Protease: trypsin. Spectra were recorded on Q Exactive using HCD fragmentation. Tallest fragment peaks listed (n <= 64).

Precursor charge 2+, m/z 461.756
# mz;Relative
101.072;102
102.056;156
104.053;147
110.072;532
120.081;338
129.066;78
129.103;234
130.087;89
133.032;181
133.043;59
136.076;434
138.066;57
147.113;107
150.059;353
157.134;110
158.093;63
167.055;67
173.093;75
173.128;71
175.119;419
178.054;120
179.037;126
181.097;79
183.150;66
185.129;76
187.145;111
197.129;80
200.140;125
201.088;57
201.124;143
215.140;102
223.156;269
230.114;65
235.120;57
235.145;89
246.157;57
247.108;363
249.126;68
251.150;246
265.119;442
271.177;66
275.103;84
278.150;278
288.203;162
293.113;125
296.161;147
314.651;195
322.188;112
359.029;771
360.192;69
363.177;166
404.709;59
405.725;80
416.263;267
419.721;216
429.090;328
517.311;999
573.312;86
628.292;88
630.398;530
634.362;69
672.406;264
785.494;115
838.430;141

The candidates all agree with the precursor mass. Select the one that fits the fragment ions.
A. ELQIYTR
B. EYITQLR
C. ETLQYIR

Answer: B (EYITQLR).

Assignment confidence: 0.99
Fragment annotation:
Imm-Q: 101.072
a1: 102.056
Imm-Y: 136.076
y1-NH3: 158.093
y1: 175.119
a2: 265.119
y2-NH3: 271.177
b2-H2O: 275.103
y2: 288.203
b2: 293.113
y3: 416.263
y4: 517.311
y5: 630.398